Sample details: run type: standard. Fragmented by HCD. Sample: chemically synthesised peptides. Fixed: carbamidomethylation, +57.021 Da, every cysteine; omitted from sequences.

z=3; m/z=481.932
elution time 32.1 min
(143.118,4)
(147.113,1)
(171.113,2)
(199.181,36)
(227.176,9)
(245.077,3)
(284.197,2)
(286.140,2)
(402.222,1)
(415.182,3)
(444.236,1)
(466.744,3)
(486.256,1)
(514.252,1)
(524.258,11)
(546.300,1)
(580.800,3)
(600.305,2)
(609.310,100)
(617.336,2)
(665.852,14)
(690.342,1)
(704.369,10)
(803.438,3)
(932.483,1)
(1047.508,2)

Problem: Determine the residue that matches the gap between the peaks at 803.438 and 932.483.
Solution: Between the peaks lies a gap of 129.045, matching glutamate (E), for which the residue mass is 129.043.

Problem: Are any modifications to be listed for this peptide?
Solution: No reportable modification.

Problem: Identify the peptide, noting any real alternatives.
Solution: LIGIDEVSAARGDK, almost certain, 99%

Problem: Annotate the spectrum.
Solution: IG-CO internal = 143.118, y1 = 147.113, IG internal = 171.113, a2 = 199.181, b2 = 227.176, DE internal = 245.077, b3 = 284.197, GID internal = 286.140, y8^2 = 402.222, GIDE internal = 415.182, y13^3 = 444.236, y9^2 = 466.744, y10^2 = 524.258, y5 = 546.300, y11^2 = 580.800, y6-NH3 = 600.305, y12^2 = 609.310, y6 = 617.336, y13^2 = 665.852, y7 = 704.369, y8 = 803.438, y9 = 932.483, y10 = 1047.508